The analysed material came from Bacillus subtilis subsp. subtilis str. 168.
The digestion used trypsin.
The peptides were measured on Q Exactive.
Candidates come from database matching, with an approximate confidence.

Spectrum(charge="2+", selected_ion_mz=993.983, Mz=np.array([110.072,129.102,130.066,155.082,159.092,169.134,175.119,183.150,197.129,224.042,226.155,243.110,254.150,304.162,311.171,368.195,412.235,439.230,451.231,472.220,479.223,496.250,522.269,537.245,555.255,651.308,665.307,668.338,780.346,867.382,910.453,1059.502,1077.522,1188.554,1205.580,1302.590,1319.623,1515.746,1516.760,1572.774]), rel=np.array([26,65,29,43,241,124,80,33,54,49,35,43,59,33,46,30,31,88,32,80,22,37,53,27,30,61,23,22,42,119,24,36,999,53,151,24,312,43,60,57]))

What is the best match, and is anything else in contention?
IDWGPVNQPISEEAFER (very strong, 99%)

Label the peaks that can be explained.
ion	m/z
y9	1077.522
y11	1319.623
Imm-W	159.092
y10	1205.580
PV-CO internal	169.134
y7	867.382
PVNQ internal	439.230
b4	472.220
y1	175.119
y5	651.308
y13 M+1	1516.760
GPV internal	254.150
y14	1572.774
PV internal	197.129
y4	522.269
y10-NH3	1188.554
PVN internal	311.171
GP internal	155.082
NQ internal	243.110
y13	1515.746
y6	780.346
y9-H2O	1059.502
y2	304.162
y3	451.231
GPVN internal	368.195
b8	910.453
y11-NH3	1302.590
b6	668.338

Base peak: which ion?
That's y9 at m/z 1077.522, in other words the last 9 residues (PISEEAFER), charge 1+.

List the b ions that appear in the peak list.
b4, b6 and b8.